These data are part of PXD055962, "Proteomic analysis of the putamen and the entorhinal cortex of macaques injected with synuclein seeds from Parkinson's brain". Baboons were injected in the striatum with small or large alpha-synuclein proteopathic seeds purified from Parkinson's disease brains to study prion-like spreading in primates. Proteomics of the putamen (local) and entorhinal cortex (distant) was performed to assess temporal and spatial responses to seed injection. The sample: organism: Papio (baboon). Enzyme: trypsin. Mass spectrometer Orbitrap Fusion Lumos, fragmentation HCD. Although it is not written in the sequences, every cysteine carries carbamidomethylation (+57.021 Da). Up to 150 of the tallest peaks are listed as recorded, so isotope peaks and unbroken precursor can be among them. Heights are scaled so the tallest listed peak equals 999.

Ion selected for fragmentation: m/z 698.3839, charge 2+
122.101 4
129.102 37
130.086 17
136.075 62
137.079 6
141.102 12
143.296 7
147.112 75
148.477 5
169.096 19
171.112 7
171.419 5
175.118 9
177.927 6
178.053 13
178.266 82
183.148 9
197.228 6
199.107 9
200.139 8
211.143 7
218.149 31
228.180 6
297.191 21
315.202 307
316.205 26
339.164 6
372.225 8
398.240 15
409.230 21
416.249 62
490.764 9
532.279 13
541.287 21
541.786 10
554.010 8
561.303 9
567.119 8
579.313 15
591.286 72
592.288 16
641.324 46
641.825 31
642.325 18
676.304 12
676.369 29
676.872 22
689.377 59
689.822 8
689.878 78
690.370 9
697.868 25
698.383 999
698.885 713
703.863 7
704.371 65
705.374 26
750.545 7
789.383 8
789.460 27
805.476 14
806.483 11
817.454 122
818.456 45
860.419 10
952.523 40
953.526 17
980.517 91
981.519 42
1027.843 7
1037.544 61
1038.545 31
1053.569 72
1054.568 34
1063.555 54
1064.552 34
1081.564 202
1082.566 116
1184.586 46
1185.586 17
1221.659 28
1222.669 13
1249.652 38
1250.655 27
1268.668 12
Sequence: RVYGDIIYTPAK (high, 99%)
Formula: C65H102N16O18; Theoretical neutral mass: 1394.7558 Da; Bonds covered: 7 of 11; Protein match: Succinate-semialdehyde dehydrogenase (ALDH5A1, A0A096NLC1); Position in protein: 173-184; Measured neutral mass: 1394.753 Da
Marked peaks: 129.102 y1-H2O, 130.086 y1-NH3, 136.075 immonium Y, 137.079 immonium Y isotope, 141.102 int. PA-CO, 147.112 y1, 169.096 int. PA, 171.112 int. TP-CO, 199.107 int. TP, 200.139 y2-H2O, 218.149 y2, 228.180 a2, 297.191 y3-H2O, 315.202 y3, 316.205 y3 isotope, 398.240 y4-H2O, 409.230 b7++, 416.249 y4, 490.764 b8++, 532.279 b9-H2O++, 541.287 b9++, 541.786 b9++ isotope, 561.303 y5-H2O, 579.313 y5, 591.286 b5, 592.288 b5 isotope, 689.377 prec-H2O++, 689.878 prec-H2O++ isotope, 698.383 prec++, 698.885 prec++ isotope, 704.371 b6, 705.374 b6 isotope, 789.460 a7, 805.476 y7, 806.483 y7 isotope, 817.454 b7, 818.456 b7 isotope, 952.523 a8, 953.526 a8 isotope, 980.517 b8, 981.519 b8 isotope, 1053.569 a9, 1054.568 a9 isotope, 1063.555 b9-H2O, 1064.552 b9-H2O isotope, 1081.564 b9, 1082.566 b9 isotope, 1221.659 y11-H2O, 1222.669 y11-H2O isotope, 1249.652 b11, 1250.655 b11 isotope